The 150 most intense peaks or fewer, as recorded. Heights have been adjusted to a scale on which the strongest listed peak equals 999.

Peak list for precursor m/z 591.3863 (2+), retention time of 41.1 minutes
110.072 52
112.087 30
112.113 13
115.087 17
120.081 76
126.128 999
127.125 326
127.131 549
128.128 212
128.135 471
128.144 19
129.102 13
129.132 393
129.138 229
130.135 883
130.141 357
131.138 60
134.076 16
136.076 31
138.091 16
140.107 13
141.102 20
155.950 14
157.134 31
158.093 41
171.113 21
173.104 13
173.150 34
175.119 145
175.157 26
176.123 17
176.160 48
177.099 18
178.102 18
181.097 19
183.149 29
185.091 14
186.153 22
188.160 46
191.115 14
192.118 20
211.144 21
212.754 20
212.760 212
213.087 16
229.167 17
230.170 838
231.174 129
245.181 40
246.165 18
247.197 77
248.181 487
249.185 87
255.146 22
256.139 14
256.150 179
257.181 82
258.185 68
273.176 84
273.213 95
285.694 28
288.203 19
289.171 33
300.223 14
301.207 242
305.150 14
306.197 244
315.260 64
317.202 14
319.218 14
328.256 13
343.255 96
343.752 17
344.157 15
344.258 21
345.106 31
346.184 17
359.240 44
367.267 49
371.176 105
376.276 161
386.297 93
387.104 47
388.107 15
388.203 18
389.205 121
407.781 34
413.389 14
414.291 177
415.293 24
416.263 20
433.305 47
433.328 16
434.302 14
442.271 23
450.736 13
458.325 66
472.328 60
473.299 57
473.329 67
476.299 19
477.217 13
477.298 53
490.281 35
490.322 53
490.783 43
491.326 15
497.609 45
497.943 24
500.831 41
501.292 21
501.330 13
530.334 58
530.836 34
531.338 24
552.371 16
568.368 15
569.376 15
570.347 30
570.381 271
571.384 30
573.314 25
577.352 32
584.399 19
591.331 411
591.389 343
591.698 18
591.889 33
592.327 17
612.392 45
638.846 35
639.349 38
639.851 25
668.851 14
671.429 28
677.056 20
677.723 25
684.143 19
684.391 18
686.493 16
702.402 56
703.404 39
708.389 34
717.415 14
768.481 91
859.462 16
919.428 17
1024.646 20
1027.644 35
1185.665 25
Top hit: (tmt)-ALPTPPK(tmt) - confident, 99%
Modified residues: a TMT 6/10/11-plex tag on the N-terminus and a TMT 6/10/11-plex tag on K7
Elemental formula: C50[13C]8H98N10[15N]2O13
Calculated monoisotopic mass: 1180.7585 Da
Matched intensity: 58%
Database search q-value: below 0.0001
Protein: Methyl-accepting chemotaxis sensory transducer (Synpcc7942_1015, Q31PH4)
Fragment ions: 126.128 (tag reporter), 127.125 (tag reporter), 127.131 (tag reporter), 128.128 (tag reporter), 128.135 (tag reporter), 129.132 (tag reporter), 129.138 (tag reporter), 130.135 (tag reporter), 130.141 (tag reporter), 131.138 (tag reporter), 230.170 (whole tag), 231.174 (whole tag iso1), 273.213 (a1), 301.207 (b1), 376.276 (y1), 386.297 (a2), 414.291 (b2), 415.293 (b2 iso1), 473.329 (y2), 552.371 (y3-H2O), 570.381 (y3), 571.384 (y3 iso1), 584.399 (a4), 591.389 (precursor^2+), 591.889 (precursor^2+ iso1), 612.392 (b4), 671.429 (y4), 768.481 (y5)

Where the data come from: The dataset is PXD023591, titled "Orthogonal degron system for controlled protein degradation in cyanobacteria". Species: Synechococcus elongatus PCC 7942 = FACHB-805. Conditions of this sample: strain: PCC 7942; method: TMT labelling, nanoLC-MS/MS Q Exactive HF-X, HCD DDA; mixed conditions: uninduced, 2 h induced, 4 h induced degron system (3 replicates each). Peptides were generated by digestion with trypsin.